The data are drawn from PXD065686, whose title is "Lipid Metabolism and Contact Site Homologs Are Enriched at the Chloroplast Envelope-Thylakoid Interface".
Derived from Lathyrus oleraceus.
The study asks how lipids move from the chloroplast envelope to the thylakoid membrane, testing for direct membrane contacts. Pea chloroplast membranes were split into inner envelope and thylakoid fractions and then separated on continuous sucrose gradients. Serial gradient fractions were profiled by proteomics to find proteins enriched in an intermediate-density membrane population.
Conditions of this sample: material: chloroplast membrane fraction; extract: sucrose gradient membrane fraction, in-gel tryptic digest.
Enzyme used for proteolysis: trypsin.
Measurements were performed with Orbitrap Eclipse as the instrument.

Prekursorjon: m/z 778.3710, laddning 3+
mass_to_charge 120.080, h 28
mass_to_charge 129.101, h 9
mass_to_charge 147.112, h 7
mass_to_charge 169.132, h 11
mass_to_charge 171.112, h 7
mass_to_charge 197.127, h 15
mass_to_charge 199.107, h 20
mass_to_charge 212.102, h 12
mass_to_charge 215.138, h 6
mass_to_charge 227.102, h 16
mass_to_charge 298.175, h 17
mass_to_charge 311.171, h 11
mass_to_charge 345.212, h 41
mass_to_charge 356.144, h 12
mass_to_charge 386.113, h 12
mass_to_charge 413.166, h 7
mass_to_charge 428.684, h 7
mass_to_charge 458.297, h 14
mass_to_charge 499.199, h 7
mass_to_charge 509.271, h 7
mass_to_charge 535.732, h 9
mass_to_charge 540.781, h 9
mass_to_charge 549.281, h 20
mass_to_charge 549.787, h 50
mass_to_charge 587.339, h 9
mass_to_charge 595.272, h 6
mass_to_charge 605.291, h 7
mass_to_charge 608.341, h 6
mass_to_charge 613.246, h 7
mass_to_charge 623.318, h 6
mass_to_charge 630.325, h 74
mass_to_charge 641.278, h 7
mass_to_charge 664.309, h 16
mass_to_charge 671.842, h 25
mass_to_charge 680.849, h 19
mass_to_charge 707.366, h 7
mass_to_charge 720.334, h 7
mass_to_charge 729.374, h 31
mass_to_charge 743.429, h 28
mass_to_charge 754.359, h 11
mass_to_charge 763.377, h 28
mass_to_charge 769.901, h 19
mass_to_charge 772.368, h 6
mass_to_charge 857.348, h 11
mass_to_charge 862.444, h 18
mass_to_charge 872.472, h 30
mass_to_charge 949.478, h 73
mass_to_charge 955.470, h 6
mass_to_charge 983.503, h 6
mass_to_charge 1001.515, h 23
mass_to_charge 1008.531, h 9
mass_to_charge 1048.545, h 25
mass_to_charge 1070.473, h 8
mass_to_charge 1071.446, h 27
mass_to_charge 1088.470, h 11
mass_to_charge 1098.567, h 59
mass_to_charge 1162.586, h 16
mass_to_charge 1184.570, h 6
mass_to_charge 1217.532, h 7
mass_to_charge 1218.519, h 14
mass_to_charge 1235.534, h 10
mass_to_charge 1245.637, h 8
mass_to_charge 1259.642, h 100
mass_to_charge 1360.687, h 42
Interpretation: QC(+57.02)NLDKDVDFPEEGVELPTK (secure)
Modifications: carbamidomethylation on C2
Calculated monoisotopic mass: 2332.0893 Da
Precursor mass error: +0.8 ppm
Share of listed intensity explained: 44%
Cleavages seen: 9 of 19
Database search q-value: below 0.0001
Neutral mass: 2332.091 Da
Order taken from the database: Q1-D9, G14-V15, P18-T19
Assignments: 120.08 imm. F | 129.10 y1-H2O | 147.11 y1 | 171.11 internal-PT-CO | 199.11 internal-PT | 227.10 internal-PE | 345.21 y3 | 356.14 internal-PEE | 386.11 b3-NH3 | 413.17 internal-PEEG | 428.68 b7-H2O++ | 458.30 y4 | 499.20 b4-NH3 | 535.73 b9-H2O++ | 540.78 y10-H2O++ | 549.79 y10++ | 587.34 y5 | 623.32 y11++ | 641.28 internal-PEEGVE | 743.43 y7 | 772.37 parent-H2O+++ | 857.35 b7-NH3 | 872.47 y8 | 983.50 y9-H2O | 1001.52 y9 | 1071.45 b9-NH3 | 1088.47 b9 | 1098.57 y10 | 1217.53 b10-H2O | 1218.52 b10-NH3 | 1235.53 b10 | 1245.64 y11